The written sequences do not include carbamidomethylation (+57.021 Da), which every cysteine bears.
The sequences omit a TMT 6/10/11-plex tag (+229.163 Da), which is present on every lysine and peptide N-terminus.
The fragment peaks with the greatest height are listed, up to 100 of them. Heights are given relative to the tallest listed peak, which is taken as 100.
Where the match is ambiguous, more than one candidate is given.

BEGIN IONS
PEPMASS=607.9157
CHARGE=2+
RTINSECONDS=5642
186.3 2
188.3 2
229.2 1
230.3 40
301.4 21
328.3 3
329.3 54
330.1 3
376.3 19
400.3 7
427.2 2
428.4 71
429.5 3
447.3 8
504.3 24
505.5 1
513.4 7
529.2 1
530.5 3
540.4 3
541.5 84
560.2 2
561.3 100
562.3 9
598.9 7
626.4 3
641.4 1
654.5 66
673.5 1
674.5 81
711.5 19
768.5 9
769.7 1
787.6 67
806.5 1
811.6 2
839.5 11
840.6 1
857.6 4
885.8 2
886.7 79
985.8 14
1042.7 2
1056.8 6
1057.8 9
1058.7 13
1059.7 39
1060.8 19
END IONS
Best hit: VVILGGAK
Conf.: 0.99
PTMs: only the fixed ones
Elemental formula: C51[13C]8H105N11[15N]2O13
Calculated monoisotopic mass: 1213.8164 Da
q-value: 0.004
Protein match: Phosphoglycerate kinase (PGK, A0SNX2)
Residues: 192-199
Measured neutral mass: 1213.817 Da
Specificity: one end was not made by the enzyme
Peaks accounted for:
a1: 301.4
b1: 329.3
y1: 376.3
a2: 400.3
b2: 428.4
b2 13C: 429.5
y2: 447.3
y3: 504.3
y3 13C: 505.5
a3: 513.4
b3: 541.5
y4: 561.3
y4 13C: 562.3
prec-H2O 2+: 598.9
b4: 654.5
y5: 674.5
b5: 711.5
b6: 768.5
y6: 787.6
b7: 839.5
b7 13C: 840.6
y7: 886.7

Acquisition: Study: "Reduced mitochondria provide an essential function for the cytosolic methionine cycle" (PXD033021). Origin (species): Paratrimastix pyriformis. The sample: material: cells; tmt channels: differential centrifugation subcellular fractions (LOPIT). Digested with trypsin. Instrument: Orbitrap Fusion (fragmentation by CID). The fragment scans are low resolution (about ±0.5 m/z).